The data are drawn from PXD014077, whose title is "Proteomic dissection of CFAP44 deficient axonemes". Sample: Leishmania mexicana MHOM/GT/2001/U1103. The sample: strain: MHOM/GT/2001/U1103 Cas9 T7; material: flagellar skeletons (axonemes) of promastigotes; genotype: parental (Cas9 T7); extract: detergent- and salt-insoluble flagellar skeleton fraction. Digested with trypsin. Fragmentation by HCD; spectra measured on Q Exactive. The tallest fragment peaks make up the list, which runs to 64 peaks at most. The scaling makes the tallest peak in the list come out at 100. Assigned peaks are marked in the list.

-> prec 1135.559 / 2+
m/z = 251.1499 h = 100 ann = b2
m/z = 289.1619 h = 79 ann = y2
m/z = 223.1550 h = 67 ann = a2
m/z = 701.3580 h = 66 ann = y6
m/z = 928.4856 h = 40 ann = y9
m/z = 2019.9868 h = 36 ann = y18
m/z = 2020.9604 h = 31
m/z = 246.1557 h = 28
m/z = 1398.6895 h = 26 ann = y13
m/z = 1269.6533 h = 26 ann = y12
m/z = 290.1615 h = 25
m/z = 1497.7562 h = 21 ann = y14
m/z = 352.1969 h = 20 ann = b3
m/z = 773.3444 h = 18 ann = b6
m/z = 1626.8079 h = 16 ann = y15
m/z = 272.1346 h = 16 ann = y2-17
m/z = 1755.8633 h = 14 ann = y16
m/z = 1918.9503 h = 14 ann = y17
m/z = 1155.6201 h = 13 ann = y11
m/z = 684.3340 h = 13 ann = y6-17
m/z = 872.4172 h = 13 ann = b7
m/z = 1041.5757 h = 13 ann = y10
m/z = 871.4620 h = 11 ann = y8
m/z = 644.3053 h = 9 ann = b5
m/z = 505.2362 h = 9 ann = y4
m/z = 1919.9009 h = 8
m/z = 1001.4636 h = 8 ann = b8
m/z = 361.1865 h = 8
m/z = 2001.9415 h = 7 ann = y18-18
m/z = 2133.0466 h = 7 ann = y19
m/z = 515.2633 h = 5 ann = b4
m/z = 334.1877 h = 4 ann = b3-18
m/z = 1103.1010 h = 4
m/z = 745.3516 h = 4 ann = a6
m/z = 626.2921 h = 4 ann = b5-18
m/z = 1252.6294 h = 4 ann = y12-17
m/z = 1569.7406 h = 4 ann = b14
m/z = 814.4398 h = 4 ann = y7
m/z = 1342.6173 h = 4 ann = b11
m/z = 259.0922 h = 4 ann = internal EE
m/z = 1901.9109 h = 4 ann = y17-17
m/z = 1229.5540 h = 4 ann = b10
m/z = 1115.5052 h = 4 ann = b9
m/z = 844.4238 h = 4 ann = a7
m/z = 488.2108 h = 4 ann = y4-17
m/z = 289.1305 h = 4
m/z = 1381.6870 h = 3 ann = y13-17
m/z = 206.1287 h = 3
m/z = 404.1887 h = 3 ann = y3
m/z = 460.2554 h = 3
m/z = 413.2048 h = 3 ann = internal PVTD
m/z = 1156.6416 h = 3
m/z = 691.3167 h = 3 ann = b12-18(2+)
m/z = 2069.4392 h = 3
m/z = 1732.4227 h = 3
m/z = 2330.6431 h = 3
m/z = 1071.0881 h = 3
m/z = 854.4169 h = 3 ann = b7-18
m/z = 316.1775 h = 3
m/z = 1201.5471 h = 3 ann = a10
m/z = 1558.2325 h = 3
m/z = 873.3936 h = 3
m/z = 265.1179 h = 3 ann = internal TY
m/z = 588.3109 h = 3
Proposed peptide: HLTYEEVENNIGGLPVTDNR - firm, 99%
Mods: none | Chemical formula: C97H152N28O35 | Share of listed intensity explained: 84% | Backbone bonds with an ion: 17 of 19 | From protein: EF-hand domain-containing protein (LMXM_36_3620, E9ATE1) | Protein's organism: Leishmania mexicana | Precursor neutral mass: 2269.103 Da | Stretches of unproven order: P15-V16, N19-R20